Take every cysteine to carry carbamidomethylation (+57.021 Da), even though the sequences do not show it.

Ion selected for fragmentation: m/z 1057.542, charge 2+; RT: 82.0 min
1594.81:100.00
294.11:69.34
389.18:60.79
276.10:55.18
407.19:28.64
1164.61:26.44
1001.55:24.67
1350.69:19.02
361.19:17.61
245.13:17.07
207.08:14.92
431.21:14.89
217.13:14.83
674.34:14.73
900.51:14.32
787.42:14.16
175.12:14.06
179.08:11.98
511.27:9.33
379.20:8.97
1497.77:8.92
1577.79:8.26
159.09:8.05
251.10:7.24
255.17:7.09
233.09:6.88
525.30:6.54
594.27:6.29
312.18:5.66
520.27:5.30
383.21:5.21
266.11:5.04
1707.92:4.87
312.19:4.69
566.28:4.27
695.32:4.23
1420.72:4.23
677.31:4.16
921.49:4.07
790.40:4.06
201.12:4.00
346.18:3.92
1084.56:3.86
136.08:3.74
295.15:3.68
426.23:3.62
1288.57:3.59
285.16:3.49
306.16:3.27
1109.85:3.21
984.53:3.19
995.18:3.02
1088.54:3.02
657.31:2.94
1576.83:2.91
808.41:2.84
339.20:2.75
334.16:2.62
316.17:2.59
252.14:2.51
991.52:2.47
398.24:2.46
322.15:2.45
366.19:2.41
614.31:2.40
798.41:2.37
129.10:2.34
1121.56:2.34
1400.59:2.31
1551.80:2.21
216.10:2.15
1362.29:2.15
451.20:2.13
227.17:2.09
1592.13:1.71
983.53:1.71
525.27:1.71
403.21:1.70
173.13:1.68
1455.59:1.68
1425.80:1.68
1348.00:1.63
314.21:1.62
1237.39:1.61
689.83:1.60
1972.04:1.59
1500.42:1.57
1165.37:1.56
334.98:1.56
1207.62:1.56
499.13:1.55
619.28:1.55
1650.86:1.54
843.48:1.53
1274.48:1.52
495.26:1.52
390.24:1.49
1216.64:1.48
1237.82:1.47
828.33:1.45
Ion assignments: Y immonium = 136.08, W immonium = 159.09, internal-SL-CO = 173.13, y1 = 175.12, a1 = 179.08, internal-SL = 201.12, b1 = 207.08, internal-PF-CO = 217.13, internal-LL = 227.17, internal-PF = 245.13, a2 = 266.11, b2-H2O = 276.10, b2 = 294.11, y2-NH3 = 295.15, internal-FW-CO = 306.16, y2 = 312.18, internal-SLL = 314.21, internal-FW = 334.16, y3-NH3 = 366.19, a3 = 379.20, y3 = 383.21, b3-H2O = 389.18, internal-LLY = 390.24, b3 = 407.19, internal-PFW = 431.21, internal-WYT = 451.20, y4 = 511.27, b4 = 520.27, internal-PFWY = 594.27, y5-NH3 = 657.31, y5 = 674.34, internal-PFWYT = 695.32, y6 = 787.42, y7 = 900.51, y8-NH3 = 984.53, y8 = 1001.55, y9 = 1164.61, y10 = 1350.69, y11 = 1497.77, y12-NH3 = 1577.79, y12 = 1594.81
Match: [+43.0058]-YSLLPFWYTLLYQAHR - confident
PTMs: carbamylation on the N-terminus
Theoretical neutral mass: 2113.0785 Da
Explained intensity: 78%
Backbone bonds with an ion: 15 of 15
Protein's organism: Homo sapiens

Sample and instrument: The biological source of the sample is Homo sapiens. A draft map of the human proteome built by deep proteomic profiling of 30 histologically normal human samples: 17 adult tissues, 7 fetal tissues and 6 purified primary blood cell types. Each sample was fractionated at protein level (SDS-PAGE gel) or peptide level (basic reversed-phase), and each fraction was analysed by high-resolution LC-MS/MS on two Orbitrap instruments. The sample: clinical group: histologically normal; time: fetal; material: ovary; extract: basic reversed-phase peptide fractionation; method: basic reversed-phase fractionation, LTQ Orbitrap Elite; fraction: 05. Cleaved with trypsin. Fragmentation: HCD.